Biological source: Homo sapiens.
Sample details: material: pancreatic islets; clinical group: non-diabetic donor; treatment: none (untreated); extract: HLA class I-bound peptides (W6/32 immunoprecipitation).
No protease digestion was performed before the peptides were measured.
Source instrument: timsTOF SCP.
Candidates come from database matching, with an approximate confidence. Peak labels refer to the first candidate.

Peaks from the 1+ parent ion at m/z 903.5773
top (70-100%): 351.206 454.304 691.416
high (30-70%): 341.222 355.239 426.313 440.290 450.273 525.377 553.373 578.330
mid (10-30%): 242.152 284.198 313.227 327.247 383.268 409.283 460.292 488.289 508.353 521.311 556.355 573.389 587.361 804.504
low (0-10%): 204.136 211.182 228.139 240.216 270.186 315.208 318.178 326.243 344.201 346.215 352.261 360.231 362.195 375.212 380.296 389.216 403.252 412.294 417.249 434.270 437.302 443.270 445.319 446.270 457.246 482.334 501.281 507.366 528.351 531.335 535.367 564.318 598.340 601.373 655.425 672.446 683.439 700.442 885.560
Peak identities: 204.136 is y2 +GK, 351.206 is y3 +F, 450.273 is y4 +V, 521.311 is y5 +A, 578.330 is y6 +G, 691.416 is y7 +L, 804.504 is y8 +L, 326.243 is b3 +VLL, 383.268 is b4 +G, 454.304 is b5 +A, 553.373 is b6 +V, 700.442 is b7 +F, 535.367 is b6-H2O, 426.313 is a5, 525.377 is a6, 672.446 is a7, 885.560 is prec-H2O, 228.139 is int. GAV, 242.152 is int. LGA, 284.198 is int. LLG, 318.178 is int. AVF, 341.222 is int. LGAV, 355.239 is int. LLGA
Proposed peptide: VLLGAVFGK
Assignment confidence: very high, 99%
Also possible: none
Error: +12.3 ppm
Intensity explained: 69%
Neutral mass: 902.570 Da
Order not shown by the fragments: G8-K9